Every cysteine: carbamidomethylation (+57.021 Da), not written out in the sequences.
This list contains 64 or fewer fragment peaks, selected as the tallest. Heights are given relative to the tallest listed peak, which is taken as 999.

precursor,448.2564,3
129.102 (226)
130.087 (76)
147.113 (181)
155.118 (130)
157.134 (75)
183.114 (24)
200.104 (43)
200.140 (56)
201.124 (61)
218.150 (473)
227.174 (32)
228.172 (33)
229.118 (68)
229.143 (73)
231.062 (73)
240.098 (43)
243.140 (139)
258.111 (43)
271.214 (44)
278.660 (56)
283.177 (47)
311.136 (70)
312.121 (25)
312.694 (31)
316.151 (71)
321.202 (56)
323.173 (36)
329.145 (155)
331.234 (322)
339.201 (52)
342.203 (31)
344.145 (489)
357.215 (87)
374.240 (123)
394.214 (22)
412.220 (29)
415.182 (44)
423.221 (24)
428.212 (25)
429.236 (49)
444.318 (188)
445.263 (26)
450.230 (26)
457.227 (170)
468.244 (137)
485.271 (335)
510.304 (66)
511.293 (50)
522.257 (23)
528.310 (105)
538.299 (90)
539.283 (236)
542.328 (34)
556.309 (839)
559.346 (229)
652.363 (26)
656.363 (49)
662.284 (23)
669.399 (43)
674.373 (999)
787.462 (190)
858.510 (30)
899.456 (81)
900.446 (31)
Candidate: KVEQAIDDIIAK - confident, 99%
Mass error: -2.2 ppm | Bond coverage: 10 of 11 | From protein: Cell wall mannoprotein 1 (AO090011000119, Q2U193) | Residues: 99-110 | Taxon: Aspergillus oryzae | Observed mass: 1341.747 Da
Marked peaks: y6 at 674.373, b5 at 556.309, internal IDD at 344.145, y2 at 218.150, b4 at 485.271, y3 at 331.234, b5-NH3 at 539.283, y5 at 559.346, y1-H2O at 129.102, y7 at 787.462, y4 at 444.318, y1 at 147.113, internal IDDI at 457.227, internal EQA at 329.145, b4++ at 243.140, b4-NH3 at 468.244, b5-H2O at 538.299, b3 at 357.215, b8 at 899.456, y1-NH3 at 130.087, internal DD at 231.062, internal EQA-H2O at 311.136, internal VE at 229.118, y2-NH3 at 201.124, y2-H2O at 200.140, b5++ at 278.660, b3-H2O at 339.201, y6-H2O at 656.363, internal AIDD at 415.182, internal EQ at 258.111, internal QA at 200.104, internal EQ-H2O at 240.098, b6 at 669.399, y5-NH3 at 542.328, b2 at 228.172, internal DII at 342.203, y8 at 858.510, b6-NH3 at 652.363, b8++ at 450.230, internal VEQA at 428.212

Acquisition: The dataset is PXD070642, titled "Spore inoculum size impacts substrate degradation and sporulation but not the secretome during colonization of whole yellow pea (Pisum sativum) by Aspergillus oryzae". The study covers Lathyrus oleraceus and Aspergillus oryzae RIB40. Sample details: material: aqueous extract of colonized pea; time: 7 days; medium: whole yellow pea (solid-state fermentation). Enzyme used for proteolysis: trypsin. The peptides were measured on Orbitrap Exploris 480.